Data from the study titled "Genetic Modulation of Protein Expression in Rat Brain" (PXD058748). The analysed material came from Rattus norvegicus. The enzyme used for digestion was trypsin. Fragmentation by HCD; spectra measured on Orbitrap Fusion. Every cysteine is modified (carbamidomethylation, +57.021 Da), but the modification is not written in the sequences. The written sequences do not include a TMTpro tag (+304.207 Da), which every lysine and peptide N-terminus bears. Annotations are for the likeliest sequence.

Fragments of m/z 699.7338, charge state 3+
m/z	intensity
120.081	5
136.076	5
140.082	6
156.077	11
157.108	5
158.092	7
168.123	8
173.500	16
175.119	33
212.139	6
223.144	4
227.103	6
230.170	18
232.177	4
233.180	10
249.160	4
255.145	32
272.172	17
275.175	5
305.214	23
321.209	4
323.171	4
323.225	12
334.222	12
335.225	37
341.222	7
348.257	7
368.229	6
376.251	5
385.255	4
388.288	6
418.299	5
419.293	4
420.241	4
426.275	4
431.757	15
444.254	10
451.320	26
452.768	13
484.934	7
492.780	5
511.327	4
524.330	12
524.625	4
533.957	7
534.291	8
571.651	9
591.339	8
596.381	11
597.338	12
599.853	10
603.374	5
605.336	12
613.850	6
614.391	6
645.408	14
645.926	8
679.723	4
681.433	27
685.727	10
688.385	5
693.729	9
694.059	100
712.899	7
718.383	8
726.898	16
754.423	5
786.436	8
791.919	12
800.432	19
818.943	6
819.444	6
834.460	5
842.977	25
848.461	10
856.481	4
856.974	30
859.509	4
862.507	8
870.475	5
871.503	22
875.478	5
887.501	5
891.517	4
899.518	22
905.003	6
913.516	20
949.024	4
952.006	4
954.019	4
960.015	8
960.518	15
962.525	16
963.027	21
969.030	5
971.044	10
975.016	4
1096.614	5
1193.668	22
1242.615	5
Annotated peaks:
175.12	y1 +R
272.17	y2 +P
385.26	y3 +L
645.41	y5 +FL
871.50	y7 +PE
1096.61	y9 +PQ
1193.67	y10 +P
597.34	y10 2+
754.42	y13 2+ +SAR
818.94	y14 2+ +E
452.77	b5 2+
613.85	b8 2+ +PPQ
726.90	b10 2+ +PE
800.43	b11 2+ +F
856.97	b12 2+ +L
913.52	b13 2+ +L
157.11	y1-H2O
158.09	y1-NH3
255.15	y2-NH3
368.23	y3-NH3
887.50	b5-NH3
444.25	b5-NH3 2+
492.78	b6-NH3 2+
605.34	b8-NH3 2+
718.38	b10-NH3 2+
791.92	b11-NH3 2+
848.46	b12-NH3 2+
905.00	b13-NH3 2+
693.73	prec-H2O 3+
694.06	prec-NH3 3+
227.10	int(PE)
323.17	int(PPQ)
120.08	F immonium
305.21	intact tag
819.44	y14 2+ M+1
Sequence: RESARPPQPEFLLPR, secure
Calculated monoisotopic mass: 2096.1815 Da
Explained intensity: 47%
Observed mass: 2096.180 Da
Order taken from the database: S3-R5, P7-Q8, P9-E10